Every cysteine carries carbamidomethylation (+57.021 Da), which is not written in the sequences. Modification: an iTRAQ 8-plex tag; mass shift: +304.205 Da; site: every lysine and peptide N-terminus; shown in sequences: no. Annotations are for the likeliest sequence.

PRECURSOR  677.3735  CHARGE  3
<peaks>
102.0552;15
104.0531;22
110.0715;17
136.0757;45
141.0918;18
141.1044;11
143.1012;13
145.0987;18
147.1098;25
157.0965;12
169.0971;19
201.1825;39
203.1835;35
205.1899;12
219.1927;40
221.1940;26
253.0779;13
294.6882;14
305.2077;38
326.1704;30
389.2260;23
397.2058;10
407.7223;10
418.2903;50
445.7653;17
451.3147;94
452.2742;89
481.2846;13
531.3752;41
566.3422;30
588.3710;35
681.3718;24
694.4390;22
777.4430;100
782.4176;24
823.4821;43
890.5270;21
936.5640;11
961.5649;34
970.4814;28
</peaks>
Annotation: y1 (451.3147) | y2 (566.3422) | y3 (681.3718) | y4 (782.4176) | y6 (970.4814) | b1 (452.2742) | b4 (777.4430) | b5 (890.5270) | b6 (961.5649) | internal PID (326.1704) | imm M (104.0531)
Candidates: {"FPIDIAVGMTDDK": 0.99}
Modified residues: only the fixed ones
Chemical formula: C77[13C]14H148N20[15N]2O27S
Bonds covered: 9 of 12
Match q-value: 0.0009
Protein match: Succinate--CoA ligase [ADP-forming] subunit beta, mitochondrial (C7M84_000500, A0A3R7SY44)
Stretches of unproven order: P2-D4, G8-M9

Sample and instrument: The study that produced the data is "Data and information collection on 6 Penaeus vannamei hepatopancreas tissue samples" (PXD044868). The sample derives from Penaeus vannamei. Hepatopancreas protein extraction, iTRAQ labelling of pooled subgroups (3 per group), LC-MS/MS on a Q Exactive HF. Conditions of this sample: material: hepatopancreas; treatment: white spot syndrome virus infection; time: 12 h post infection. Protease used: trypsin. Instrument = Q Exactive HF.